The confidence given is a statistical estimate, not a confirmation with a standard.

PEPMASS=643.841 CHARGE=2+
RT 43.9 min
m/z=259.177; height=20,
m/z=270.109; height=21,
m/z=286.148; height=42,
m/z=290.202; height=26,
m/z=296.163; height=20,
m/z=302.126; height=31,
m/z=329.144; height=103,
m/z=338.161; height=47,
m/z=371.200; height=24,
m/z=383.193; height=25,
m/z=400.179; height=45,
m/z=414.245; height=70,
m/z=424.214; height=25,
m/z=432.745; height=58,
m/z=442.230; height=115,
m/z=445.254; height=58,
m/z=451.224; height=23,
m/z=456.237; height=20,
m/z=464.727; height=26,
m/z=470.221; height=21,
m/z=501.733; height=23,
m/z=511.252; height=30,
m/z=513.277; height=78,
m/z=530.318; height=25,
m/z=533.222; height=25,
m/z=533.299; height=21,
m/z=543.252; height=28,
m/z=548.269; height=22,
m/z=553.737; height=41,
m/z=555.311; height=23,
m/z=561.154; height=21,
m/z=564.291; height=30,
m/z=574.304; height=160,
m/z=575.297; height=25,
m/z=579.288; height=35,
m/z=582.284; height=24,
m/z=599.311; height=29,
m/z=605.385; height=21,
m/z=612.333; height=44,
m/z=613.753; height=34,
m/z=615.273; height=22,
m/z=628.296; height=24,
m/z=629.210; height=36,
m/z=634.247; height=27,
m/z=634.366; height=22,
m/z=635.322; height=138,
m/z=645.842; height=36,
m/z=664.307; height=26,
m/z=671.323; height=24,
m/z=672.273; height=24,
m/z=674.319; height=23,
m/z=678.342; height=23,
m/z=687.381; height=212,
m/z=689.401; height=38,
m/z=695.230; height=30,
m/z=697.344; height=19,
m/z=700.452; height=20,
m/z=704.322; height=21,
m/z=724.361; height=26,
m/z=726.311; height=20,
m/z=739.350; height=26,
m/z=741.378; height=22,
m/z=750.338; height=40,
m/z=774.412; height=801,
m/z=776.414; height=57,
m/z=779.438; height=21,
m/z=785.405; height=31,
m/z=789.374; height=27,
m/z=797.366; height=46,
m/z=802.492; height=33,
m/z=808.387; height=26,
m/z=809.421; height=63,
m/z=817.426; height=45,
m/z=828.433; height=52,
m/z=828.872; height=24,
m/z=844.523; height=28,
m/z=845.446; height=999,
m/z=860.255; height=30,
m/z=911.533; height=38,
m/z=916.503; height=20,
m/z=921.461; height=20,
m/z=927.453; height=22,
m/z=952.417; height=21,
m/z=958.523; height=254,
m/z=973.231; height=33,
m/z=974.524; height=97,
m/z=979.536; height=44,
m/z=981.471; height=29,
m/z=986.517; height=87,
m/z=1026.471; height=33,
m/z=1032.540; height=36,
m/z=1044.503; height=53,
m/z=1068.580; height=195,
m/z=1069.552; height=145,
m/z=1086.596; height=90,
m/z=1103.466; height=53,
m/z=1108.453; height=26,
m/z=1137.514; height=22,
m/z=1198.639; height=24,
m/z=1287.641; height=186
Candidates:
  AEQLASLEAAQR (99%)
PTMs: none; Molecular formula: C53H91N17O20; Matched intensity: 56%; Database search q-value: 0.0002; Taxon: Homo sapiens; Order not fixed by the main ion series: A1-E2, A9-R12
Assigned peaks: {"y2-NH3": 286.148, "b3": 329.144, "b4-H2O": 424.214, "b4": 442.230, "y4": 445.254, "b5": 513.277, "y5": 574.304, "b6-H2O": 582.284, "y11-H2O^2": 599.311, "precursor-NH3^2": 635.322, "y6": 687.381, "y7": 774.412, "y8-NH3": 828.433, "y8": 845.446, "y9": 958.523, "y10-H2O": 1068.580, "y10-NH3": 1069.552, "y10": 1086.596}

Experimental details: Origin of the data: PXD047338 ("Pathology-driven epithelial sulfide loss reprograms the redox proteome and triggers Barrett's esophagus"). organism=Homo sapiens. Proteolysis was carried out with trypsin. Mass spectrometer used: timsTOF Pro 2.